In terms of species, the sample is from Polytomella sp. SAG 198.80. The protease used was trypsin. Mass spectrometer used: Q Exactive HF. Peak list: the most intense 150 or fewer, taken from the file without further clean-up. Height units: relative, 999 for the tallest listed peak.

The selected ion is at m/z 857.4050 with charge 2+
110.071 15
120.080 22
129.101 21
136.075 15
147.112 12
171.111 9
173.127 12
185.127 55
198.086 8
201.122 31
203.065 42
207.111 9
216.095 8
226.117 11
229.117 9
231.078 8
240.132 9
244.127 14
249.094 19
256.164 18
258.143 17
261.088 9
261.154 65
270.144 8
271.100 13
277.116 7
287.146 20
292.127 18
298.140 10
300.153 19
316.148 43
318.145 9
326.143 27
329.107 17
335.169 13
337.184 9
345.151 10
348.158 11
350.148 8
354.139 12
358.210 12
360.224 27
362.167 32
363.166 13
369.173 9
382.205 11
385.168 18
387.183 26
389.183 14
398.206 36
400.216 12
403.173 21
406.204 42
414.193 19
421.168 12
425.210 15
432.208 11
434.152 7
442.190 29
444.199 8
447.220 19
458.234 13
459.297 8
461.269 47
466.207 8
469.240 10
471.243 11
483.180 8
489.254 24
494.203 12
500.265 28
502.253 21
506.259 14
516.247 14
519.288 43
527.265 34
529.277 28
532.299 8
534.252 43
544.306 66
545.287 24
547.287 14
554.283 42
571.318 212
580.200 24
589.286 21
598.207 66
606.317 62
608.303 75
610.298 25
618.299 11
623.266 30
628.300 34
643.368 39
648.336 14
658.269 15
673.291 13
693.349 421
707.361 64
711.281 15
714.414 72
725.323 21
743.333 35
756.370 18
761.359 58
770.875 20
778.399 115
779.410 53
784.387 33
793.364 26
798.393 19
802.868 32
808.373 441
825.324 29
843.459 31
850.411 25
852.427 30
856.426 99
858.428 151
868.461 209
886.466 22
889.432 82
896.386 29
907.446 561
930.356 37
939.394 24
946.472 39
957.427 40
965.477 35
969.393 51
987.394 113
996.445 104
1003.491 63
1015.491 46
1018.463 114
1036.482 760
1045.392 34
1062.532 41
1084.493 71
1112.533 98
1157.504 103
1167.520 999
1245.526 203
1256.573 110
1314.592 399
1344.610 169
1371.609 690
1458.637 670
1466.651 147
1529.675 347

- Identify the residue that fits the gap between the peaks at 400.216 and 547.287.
  The distance between the peaks is 147.071, which fits the residue mass of phenylalanine (F), 147.068.

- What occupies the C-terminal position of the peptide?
  R = arginine.

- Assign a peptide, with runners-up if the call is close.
  ALASGFMEVDSSLGSSR
Chance of being right: 99%

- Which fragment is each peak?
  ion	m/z
y4	406.204
y5 +L	519.288
y6 +S	606.317
y7 +S	693.349
y8 +D	808.373
y9 +V	907.446
y10 +E	1036.482
y11 +M	1167.520
y12 +F	1314.592
y13 +G	1371.609
y14 +S	1458.637
y15 +A	1529.675
b2 +AL	185.127
b3 +A	256.164
b5 +SG	400.216
b6 +F	547.287
y5-NH3	502.253
y6-NH3	589.286
y9-H2O	889.432
y10-H2O	1018.463
b5-H2O	382.205
b6-H2O	529.277
int(LG)	171.111
int(SL-CO)	173.127
int(ASG-H2O)	198.086
int(SL)	201.122
int(DS)	203.065
int(ASG)	216.095
int(EV)	229.117
int(SLG-H2O)	240.132
int(SLG)	258.143
int(ME)	261.088
int(SGF)	292.127
int(ASGF)	363.166
imm. F	120.080

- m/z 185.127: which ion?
  m/z 185.127 is assigned as b2, that is, the first 2 residues (AL), charge 1+.

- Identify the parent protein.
  PPM-type phosphatase domain-containing protein (PPAR00522_LOCUS8103, A0A7S0YI47, Polytomella parva), residues 227 to 243.

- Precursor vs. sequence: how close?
  The m/z calculates to 857.4093, so the error is -5.0 ppm.

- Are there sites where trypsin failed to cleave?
  Zero missed sites.